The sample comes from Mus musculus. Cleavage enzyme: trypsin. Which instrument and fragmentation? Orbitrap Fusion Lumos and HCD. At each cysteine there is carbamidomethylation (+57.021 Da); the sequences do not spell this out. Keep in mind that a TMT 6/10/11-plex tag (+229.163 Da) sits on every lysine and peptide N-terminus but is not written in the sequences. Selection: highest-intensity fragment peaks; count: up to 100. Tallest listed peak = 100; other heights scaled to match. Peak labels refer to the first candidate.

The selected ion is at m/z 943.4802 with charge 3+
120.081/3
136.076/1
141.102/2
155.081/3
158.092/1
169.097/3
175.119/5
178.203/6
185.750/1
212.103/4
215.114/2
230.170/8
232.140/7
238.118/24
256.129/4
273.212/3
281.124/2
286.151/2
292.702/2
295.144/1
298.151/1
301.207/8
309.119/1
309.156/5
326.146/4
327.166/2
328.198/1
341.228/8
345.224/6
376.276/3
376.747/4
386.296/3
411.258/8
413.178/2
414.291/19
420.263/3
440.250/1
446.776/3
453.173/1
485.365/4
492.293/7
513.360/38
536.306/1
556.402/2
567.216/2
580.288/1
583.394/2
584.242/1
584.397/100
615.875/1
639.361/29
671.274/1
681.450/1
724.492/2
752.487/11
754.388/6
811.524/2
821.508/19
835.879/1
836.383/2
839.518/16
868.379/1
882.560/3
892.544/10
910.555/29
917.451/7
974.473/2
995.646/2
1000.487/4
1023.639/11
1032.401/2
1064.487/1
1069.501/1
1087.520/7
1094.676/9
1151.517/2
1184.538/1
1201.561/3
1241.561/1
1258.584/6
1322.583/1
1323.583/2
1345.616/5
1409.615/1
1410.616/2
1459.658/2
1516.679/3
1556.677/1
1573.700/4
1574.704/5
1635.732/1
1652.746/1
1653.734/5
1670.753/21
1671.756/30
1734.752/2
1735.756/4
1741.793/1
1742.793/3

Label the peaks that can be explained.
y1 +R 175.12
y2 +G 232.14
y3 +L 345.22
y4 +F 492.29
y5 +F 639.36
y6 +D 754.39
y7 +Y 917.45
y8 +M(+15.99) 1064.49
y9 +S 1151.52
y11 +GN 1322.58
y12 +S 1409.62
y16 1734.75
b1 +A 301.21
b2 +L 414.29
b3 +V 513.36
b4 +A 584.40
b5 +P 681.45
b6 +A 752.49
b7 +S 839.52
b8 +A 910.56
b9 +L 1023.64
b10 +A 1094.68
y1-NH3 158.09
y2-NH3 215.11
y3-NH3 328.20
y8-CH4SO 1000.49
y9-CH4SO 1087.52
y10-CH4SO 1201.56
y11-CH4SO 1258.58
y12-CH4SO 1345.62
y13-CH4SO 1459.66
y14-CH4SO 1516.68
y15-CH4SO 1573.70
y16-CH4SO 1670.75
y17-CH4SO 1741.79
b7-H2O 821.51
b8-H2O 892.54
a1 273.21
a2 386.30
a3 485.37
a4 556.40
a6 724.49
a7 811.52
a8 882.56
a9 995.65
internal AP-CO 141.10
internal PG 155.08
internal AP 169.10
internal PGG 212.10
internal PAS-H2O 238.12
internal PAS 256.13
internal FF 295.14
internal PGGN 326.15
internal APAS 327.17
internal PGGNS 413.18
internal PASAL 440.25
imm F 120.08
imm Y 136.08
tag ion 230.17
y11 M+1 1323.58
y12 M+1 1410.62
y15-CH4SO M+1 1574.70
y16-CH4SO M+1 1671.76
y16 M+1 1735.76
y17-CH4SO M+1 1742.79

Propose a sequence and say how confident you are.
- ALVAPASALAPGGNSGNSM(+15.99)YDFFLGR - 0.99

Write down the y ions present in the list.
y1, y2, y3, y4, y5, y6, y7, y8, y9, y11, y12 and y16.